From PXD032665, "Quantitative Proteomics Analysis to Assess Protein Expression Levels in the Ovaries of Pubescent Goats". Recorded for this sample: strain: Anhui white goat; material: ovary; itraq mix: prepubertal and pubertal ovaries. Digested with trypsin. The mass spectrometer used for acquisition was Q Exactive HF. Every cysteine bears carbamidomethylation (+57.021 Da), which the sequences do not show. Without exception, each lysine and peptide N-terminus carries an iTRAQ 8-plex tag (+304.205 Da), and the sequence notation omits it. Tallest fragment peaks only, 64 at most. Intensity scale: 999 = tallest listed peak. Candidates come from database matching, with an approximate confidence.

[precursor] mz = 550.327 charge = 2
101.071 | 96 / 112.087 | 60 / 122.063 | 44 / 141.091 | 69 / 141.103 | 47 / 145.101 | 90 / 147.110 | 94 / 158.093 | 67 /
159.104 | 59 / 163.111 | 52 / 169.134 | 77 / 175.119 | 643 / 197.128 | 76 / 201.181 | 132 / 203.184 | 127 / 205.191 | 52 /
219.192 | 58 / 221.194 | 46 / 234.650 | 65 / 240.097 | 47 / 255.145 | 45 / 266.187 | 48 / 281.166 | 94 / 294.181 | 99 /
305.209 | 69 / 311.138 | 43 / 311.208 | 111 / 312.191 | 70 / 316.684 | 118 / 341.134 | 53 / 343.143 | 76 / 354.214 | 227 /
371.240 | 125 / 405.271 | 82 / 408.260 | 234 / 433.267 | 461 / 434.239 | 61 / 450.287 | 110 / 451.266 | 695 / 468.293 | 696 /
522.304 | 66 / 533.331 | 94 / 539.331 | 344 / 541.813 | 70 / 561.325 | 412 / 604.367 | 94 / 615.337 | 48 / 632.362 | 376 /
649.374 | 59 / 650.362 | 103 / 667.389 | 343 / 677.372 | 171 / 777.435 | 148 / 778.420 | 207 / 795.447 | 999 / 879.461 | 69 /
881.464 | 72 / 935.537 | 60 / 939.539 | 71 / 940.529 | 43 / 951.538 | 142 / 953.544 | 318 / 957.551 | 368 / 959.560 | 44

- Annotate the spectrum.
  Q immonium at 101.07, R-17 immonium at 112.09, y1-17 at 158.09, internal PV-28 at 169.13, y1 at 175.12, internal PV at 197.13, y4^2 at 234.65, internal PPV at 294.18, y3-17 at 354.21, y3 at 371.24, b1 at 433.27, y4-17 at 451.27, y4 at 468.29, y5-17 at 522.30, a2 at 533.33, y5 at 539.33, p-17^2 at 541.81, b2 at 561.33, a3 at 604.37, b3-17 at 615.34, b3 at 632.36, y6-17 at 650.36, y6 at 667.39

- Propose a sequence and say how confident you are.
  {"QQAPPVR": "high"}